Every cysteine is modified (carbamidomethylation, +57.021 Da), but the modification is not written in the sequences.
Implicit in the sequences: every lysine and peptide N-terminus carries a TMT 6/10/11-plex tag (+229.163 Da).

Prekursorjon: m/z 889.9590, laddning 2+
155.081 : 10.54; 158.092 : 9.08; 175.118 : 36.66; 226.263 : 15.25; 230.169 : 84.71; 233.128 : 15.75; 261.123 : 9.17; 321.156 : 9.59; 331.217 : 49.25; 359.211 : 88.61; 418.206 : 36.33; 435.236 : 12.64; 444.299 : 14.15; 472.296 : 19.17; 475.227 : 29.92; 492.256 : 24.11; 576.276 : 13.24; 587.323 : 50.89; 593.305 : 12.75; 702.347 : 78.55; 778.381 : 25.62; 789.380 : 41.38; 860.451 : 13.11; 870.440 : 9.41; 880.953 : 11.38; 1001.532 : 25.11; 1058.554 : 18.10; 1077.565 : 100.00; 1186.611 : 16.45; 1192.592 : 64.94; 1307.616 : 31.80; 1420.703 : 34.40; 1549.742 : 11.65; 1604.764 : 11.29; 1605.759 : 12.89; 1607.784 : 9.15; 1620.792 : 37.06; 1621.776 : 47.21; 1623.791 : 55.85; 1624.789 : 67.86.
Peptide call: EIDDSVLGQTGPYR (confident)
Molecular formula: C74[13C]4H124N19[15N]O27
Calculated monoisotopic mass: 1777.9049 Da
Mass error: -0.8 ppm
Explained intensity: 78%
Backbone bonds with an ion: 11 of 13
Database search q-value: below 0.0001
From protein: Mitochondrial import inner membrane translocase subunit TIM44 (TIMM44, O43615)
Protein's organism: Homo sapiens
Observed mass: 1777.903 Da
Residues the ladder does not order: V6-L7, P12-Y13
Labelled peaks:
155.081 : 10.54 = int(GP); 158.092 : 9.08 = y1-NH3; 175.118 : 36.66 = y1; 226.263 : 15.25 = n/a; 230.169 : 84.71 = tag ion; 233.128 : 15.75 = int(PY-CO); 261.123 : 9.17 = int(PY); 321.156 : 9.59 = y2-NH3; 331.217 : 49.25 = a1; 359.211 : 88.61 = b1; 418.206 : 36.33 = y3-NH3; 435.236 : 12.64 = y3; 444.299 : 14.15 = a2; 472.296 : 19.17 = b2; 475.227 : 29.92 = y4-NH3; 492.256 : 24.11 = y4; 576.276 : 13.24 = y5-NH3; 587.323 : 50.89 = b3; 593.305 : 12.75 = y5; 702.347 : 78.55 = b4; 778.381 : 25.62 = y7; 789.380 : 41.38 = b5; 860.451 : 13.11 = n/a; 870.440 : 9.41 = b6-H2O; 880.953 : 11.38 = precursor-H2O^2; 1001.532 : 25.11 = b7; 1058.554 : 18.10 = b8; 1077.565 : 100.00 = y10; 1186.611 : 16.45 = b9; 1192.592 : 64.94 = y11; 1307.616 : 31.80 = y12; 1420.703 : 34.40 = y13; 1549.742 : 11.65 = n/a; 1604.764 : 11.29 = n/a; 1605.759 : 12.89 = n/a; 1607.784 : 9.15 = n/a; 1620.792 : 37.06 = n/a; 1621.776 : 47.21 = n/a; 1623.791 : 55.85 = n/a; 1624.789 : 67.86 = n/a.

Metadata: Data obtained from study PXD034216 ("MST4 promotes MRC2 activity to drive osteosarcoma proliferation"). Organism of origin: Homo sapiens. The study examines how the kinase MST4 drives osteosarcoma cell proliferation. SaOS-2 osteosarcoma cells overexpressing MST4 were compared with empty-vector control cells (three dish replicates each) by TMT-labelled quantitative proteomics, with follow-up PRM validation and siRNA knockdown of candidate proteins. Sample details: strain: SaOS-2; material: osteosarcoma cells; tmt mix: MST4 overexpression and empty vector control, three replicates each. Digest: trypsin. Recorded with HCD fragmentation (instrument: Orbitrap Fusion).